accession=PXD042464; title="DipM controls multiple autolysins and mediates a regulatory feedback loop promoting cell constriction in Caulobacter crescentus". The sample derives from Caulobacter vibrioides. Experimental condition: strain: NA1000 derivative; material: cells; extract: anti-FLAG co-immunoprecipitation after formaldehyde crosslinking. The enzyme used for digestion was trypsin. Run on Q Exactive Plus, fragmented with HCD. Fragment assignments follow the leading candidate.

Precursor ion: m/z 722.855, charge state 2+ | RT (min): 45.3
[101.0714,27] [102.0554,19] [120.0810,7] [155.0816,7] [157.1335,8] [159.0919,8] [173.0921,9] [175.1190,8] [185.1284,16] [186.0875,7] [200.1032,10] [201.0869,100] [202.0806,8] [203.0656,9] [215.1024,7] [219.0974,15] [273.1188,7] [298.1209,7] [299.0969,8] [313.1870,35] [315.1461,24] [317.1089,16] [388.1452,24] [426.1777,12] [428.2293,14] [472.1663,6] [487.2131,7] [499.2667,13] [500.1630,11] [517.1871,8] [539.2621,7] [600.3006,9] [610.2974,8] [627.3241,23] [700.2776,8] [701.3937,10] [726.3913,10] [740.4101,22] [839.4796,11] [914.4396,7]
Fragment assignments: y2 +EA at 219.0974; b2 +IA at 185.1284; b3 +Q at 313.1870; b4 +W at 499.2667; b5 +Q at 627.3241; b6 +L at 740.4101; b7 +V at 839.4796; y2-18 at 201.0869; b5-17 at 610.2974; a2 at 157.1335; internal-NA at 186.0875; internal-AQ at 200.1032; internal-SN at 202.0806; internal-DS at 203.0656; internal-VD at 215.1024; internal-SNA at 273.1188; internal-DSN-18 at 299.0969; internal-QW at 315.1461; internal-DSN at 317.1089; internal-DSNA at 388.1452; internal-WQL at 428.2293; Imm-Q at 101.0714; Imm-E at 102.0554; Imm-W at 159.0919
Possible identities:
  IAQWQLVDSNAEA (almost certain)
Mods: none
Calculated monoisotopic mass: 1443.6994 Da
From protein: Soluble lytic murein transglycosylase SdpA (sdpA, A0A0H3C7P1)
Position in protein: 89-101
Organism: Caulobacter vibrioides
Neutral mass: 1443.695 Da
Cleavage: one end was not made by the enzyme
Stretches of unproven order: I1-A2, D8-A11, E12-A13